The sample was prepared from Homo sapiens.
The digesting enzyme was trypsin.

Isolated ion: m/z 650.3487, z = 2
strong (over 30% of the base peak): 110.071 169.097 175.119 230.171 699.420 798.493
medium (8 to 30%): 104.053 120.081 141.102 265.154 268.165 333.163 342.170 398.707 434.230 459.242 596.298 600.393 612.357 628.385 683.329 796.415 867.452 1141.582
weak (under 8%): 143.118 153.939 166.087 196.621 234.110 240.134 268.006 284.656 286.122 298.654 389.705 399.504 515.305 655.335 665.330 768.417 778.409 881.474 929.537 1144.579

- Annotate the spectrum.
  166.09 y1 | 265.15 y2 | 459.24 b2 | 596.30 b3 | 683.33 b4 | 796.42 b5 | 398.71 b5²⁺ | 867.45 b6 | 434.23 b6²⁺ | 665.33 b4-H2O | 778.41 b5-H2O | 389.71 b5-H2O²⁺ | 655.34 a4 | 768.42 a5 | 240.13 APA internal | 268.17 PAV internal | 110.07 immonium H | 120.08 immonium F | 230.17 cleaved tag

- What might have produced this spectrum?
  [+229.1629]-NDHSLAPAVF (near certain, 99%)

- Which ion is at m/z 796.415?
  Assignment for m/z 796.415: b5, i.e. the first 5 residues (NDHSL), charge 1+.

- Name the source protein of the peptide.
  Citron Rho-interacting kinase (CIT, O14578), residues 1768 to 1777.